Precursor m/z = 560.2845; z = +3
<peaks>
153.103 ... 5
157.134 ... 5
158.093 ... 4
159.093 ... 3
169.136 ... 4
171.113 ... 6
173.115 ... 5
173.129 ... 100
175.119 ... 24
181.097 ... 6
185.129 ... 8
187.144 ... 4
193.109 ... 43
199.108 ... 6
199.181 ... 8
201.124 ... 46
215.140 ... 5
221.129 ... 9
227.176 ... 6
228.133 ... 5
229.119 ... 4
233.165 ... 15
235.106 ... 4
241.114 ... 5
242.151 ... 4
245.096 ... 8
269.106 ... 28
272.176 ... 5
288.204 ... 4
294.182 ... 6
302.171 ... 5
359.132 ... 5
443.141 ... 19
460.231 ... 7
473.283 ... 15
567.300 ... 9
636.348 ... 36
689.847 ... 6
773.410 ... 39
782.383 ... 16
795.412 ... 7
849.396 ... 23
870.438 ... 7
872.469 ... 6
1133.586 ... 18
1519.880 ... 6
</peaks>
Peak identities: 175.119: y1 +R; 288.204: y2 +I; 473.283: y4 +GQ; 636.348: y5 +Y; 773.410: y6 +H; 872.469: y7 +V; 1133.586: y10 +GGF; 567.300: y10²⁺; 201.124: b2 +SI; 302.171: b3 +T; 158.093: y1-NH3; 173.129: a2; 171.113: internal-TP-CO; 181.097: internal-TP-H2O; 187.144: internal-IT-CO; 199.108: internal-TP; 215.140: internal-IT; 242.151: internal-QI; 245.096: internal-PM[Oxidation]
Match: SITPM[Oxidation]GGFVHYGQIR
How sure: 0.99
Chemical formula: C75H115N21O21S; Backbone bonds with an ion: 9 of 14; Source protein: RL3, ribosomal protein 3, 60S large ribosomal subunit (RL3, B5YMS4); Position in protein: 307-321; Precursor neutral mass: 1677.832 Da; Stretches of unproven order: S1-I2, P4-M5, G6-F8, G12-Q13

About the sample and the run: The sample: organism: Thalassiosira pseudonana; strain: CCMP1335; material: whole cells; treatment: cobalt added (no zinc); time: log phase; medium: EDTA-buffered trace metal seawater medium. Protease: trypsin. The instrument was Q Exactive.